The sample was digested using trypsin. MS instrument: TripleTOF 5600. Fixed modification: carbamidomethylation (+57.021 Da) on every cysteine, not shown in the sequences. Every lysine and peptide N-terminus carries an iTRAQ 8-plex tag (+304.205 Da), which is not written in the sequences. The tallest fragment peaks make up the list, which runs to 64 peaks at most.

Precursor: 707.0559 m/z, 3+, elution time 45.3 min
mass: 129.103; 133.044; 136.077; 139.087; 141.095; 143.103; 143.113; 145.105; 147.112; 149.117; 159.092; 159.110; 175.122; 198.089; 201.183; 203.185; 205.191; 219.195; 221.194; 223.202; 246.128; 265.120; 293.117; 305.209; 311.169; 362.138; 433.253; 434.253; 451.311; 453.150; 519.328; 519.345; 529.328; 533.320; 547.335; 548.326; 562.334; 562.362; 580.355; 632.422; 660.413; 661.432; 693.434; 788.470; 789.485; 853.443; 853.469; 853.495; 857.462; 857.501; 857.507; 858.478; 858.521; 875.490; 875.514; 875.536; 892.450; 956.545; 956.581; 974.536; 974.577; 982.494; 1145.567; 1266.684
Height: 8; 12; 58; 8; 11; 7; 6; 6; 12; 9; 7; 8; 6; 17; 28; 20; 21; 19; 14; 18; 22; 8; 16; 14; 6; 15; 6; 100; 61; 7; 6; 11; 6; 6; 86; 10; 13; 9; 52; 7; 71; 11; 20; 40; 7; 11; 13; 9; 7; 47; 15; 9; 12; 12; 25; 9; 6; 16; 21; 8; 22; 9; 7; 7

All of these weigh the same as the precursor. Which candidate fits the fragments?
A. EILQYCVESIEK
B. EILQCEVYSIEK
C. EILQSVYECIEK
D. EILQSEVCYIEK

Result: C, EILQSVYECIEK. For the b and y ions, the match counts are 7 for A, 7 for B, 12 for C and 8 for D.

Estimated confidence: 99%
Fragment matches:
- 451.311: y1+ +K
- 580.355: y2+ +E
- 693.434: y3+ +I
- 853.469: y4+ +C
- 982.494: y5+ +E
- 1145.567: y6+ +Y
- 434.253: b1+ +E
- 547.335: b2+ +I
- 660.413: b3+ +L
- 788.470: b4+ +Q
- 875.514: b5+ +S
- 974.577: b6+ +V
- 1266.684: b8+ +YE
- 529.328: b2-H2O+
- 857.501: b5-H2O+
- 858.478: b5-NH3+
- 956.581: b6-H2O+
- 519.345: a2+
- 632.422: a3+
- 136.077: imm. Y
- 305.209: cleaved tag